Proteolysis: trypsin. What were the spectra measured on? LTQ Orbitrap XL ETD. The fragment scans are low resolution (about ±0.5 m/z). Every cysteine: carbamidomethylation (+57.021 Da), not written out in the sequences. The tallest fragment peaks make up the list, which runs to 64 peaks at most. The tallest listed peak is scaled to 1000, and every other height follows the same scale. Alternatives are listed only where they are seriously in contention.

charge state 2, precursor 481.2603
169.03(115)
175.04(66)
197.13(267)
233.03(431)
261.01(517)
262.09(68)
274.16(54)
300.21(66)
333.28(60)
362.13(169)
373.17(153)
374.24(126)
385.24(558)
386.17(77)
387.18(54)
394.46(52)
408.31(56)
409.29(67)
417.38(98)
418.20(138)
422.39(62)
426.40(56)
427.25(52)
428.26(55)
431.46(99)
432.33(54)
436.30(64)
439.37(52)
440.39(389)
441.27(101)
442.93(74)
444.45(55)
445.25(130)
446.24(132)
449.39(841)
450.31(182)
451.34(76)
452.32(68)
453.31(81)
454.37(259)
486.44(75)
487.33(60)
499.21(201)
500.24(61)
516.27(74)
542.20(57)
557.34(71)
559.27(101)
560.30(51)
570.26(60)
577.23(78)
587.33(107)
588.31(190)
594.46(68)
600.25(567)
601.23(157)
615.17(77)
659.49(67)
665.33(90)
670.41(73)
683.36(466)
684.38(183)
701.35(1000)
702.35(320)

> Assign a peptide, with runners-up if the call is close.
M(+15.99)LTTNPLR
Confidence: 99%

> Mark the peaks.
175.04 y1 | 385.24 y3 | 499.21 y4 | 600.25 y5 | 701.35 y6 | 261.01 b2 | 362.13 b3 | 577.23 b5 | 445.25 b4-H2O | 559.27 b5-H2O | 233.03 a2 | 386.17 y3 M+1 | 500.24 y4 M+1 | 601.23 y5 M+1 | 702.35 y6 M+1